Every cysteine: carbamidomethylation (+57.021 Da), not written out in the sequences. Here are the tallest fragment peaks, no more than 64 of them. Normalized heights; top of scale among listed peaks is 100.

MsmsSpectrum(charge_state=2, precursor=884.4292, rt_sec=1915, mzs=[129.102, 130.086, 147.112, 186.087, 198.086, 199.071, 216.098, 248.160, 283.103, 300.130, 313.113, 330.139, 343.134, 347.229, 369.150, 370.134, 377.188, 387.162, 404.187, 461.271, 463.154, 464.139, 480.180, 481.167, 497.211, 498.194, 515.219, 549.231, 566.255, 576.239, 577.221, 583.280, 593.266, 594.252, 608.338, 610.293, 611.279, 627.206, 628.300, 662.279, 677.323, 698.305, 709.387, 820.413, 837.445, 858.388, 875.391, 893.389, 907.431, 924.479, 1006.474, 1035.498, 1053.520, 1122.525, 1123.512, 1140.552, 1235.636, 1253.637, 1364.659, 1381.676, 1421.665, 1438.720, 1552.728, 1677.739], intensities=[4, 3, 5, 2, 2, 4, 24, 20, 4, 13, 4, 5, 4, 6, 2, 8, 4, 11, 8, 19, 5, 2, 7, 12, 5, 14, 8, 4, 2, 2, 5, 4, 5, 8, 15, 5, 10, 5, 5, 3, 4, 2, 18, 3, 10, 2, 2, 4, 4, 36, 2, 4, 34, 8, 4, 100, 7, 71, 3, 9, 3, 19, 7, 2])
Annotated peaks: [(147.112, "y1 +K"), (248.160, "y2 +T"), (347.229, "y3 +V"), (461.271, "y4 +N"), (608.338, "y5 +F"), (709.387, "y6 +T"), (837.445, "y7 +Q"), (924.479, "y8 +S"), (1053.520, "y9 +E"), (1140.552, "y10 +S"), (1253.637, "y11 +L"), (1438.720, "y13 +GQ"), (216.098, "b2 +TN"), (330.139, "b3 +N"), (387.162, "b4 +G"), (515.219, "b5 +Q"), (628.300, "b6 +L"), (129.102, "y1-H2O"), (130.086, "y1-NH3"), (820.413, "y7-NH3"), (1035.498, "y9-H2O"), (1235.636, "y11-H2O"), (1364.659, "y12-NH3"), (198.086, "b2-H2O"), (199.071, "b2-NH3"), (313.113, "b3-NH3"), (369.150, "b4-H2O"), (370.134, "b4-NH3"), (497.211, "b5-H2O"), (498.194, "b5-NH3"), (610.293, "b6-H2O"), (611.279, "b6-NH3"), (698.305, "b7-NH3"), (186.087, "int GQ"), (300.130, "int NGQ")]
Best candidate: TNNGQLSESQTFNVTK
Match confidence: almost certain, 99%
Close rivals: n/a
Formula: C73H118N22O29
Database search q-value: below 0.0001
Protein match: Yeast cell wall synthesis Kre9/Knh1-like N-terminal domain-containing protein (SMACR_01108, A0A8S8ZQT2)
Neutral mass: 1766.844 Da

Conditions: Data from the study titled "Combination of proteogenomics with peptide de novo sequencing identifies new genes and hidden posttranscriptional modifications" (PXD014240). The sample under study is from Sordaria macrospora. The sample: strain: R19027 (wild type); genotype: wild type; genome: PRJNA391581; material: mycelium; time: 7 days; medium: BMM liquid medium; method: trypsin digestion, pH 8. Proteins were digested with trypsin.